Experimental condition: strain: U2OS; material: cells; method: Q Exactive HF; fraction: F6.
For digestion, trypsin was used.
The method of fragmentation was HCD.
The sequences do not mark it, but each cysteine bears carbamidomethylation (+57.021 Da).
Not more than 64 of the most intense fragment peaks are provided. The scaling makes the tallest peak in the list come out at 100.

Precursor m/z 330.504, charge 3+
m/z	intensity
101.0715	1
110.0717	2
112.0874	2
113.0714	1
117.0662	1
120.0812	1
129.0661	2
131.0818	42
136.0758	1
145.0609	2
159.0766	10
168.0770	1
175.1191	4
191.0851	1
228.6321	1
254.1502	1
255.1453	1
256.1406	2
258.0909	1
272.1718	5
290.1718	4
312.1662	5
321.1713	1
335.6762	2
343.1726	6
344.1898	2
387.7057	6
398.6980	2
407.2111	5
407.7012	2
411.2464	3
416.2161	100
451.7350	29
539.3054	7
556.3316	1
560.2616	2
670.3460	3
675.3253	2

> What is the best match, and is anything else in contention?
SAGSMQRPR, 0.99

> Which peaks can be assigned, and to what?
Q immonium 101.07, R-NH3 immonium 112.09, internal-GS-CO 117.07, internal-AG 129.07, a(2) 131.08, internal-GS 145.06, b(2) 159.08, y(1) 175.12, y(2)-NH3 255.15, y(2) 272.17, y(5)-NH3 2+ 335.68, y(5) 2+ 344.19, y(6) 2+ 387.71, y(7)-H2O 2+ 407.21, y(7)-NH3 2+ 407.70, y(3)-NH3 411.25, y(7) 2+ 416.22, y(8) 2+ 451.74, y(4)-NH3 539.31, y(4) 556.33, y(5)-NH3 670.35

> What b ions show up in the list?
b2.

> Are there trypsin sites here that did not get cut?
None.

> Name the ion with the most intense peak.
The peak at m/z 416.2161 comes from y(7) 2+, that is, the last 7 residues (GSMQRPR), charge 2+.

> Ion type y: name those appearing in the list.
y1, y2, y4, y5, y6, y7 and y8.